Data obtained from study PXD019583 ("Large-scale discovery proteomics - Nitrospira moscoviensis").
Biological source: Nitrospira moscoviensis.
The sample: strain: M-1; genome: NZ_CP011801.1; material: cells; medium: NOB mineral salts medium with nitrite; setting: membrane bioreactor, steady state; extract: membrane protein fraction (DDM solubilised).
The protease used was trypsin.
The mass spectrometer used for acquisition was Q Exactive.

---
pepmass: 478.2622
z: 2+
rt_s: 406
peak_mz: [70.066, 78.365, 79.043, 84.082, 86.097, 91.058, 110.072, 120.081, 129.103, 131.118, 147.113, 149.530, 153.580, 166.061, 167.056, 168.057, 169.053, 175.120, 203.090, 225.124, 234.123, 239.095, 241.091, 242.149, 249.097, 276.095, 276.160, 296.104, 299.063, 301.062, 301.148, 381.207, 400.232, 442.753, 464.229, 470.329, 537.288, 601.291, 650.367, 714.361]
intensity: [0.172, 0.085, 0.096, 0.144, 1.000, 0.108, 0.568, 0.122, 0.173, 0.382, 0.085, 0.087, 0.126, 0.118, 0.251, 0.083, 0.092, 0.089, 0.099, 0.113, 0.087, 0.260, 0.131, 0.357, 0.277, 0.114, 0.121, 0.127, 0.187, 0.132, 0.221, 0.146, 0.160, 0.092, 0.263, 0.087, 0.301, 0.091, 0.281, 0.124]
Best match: LQLHAM(+15.99)AR, confident, 99%
Formula: C40H70N14O11S
Calculated monoisotopic mass: 954.5069 Da
Intensity explained: 44%
Bond coverage: 4 of 7
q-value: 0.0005
Protein match: Peptidase C14 caspase domain-containing protein (NITMOv2_3684, A0A0K2GGK9)
Protein's organism: Nitrospira moscoviensis
Stretches of unproven order: L1-Q2, A5-A7
Assignments:
* 86.097 = Imm-L/I
* 110.072 = Imm-H
* 175.120 = y1
* 225.124 = b2-NH3
* 242.149 = b2
* 301.148 = y5++
* 400.232 = y4-CH4SO
* 464.229 = y4
* 537.288 = y5-CH4SO
* 601.291 = y5
* 714.361 = y6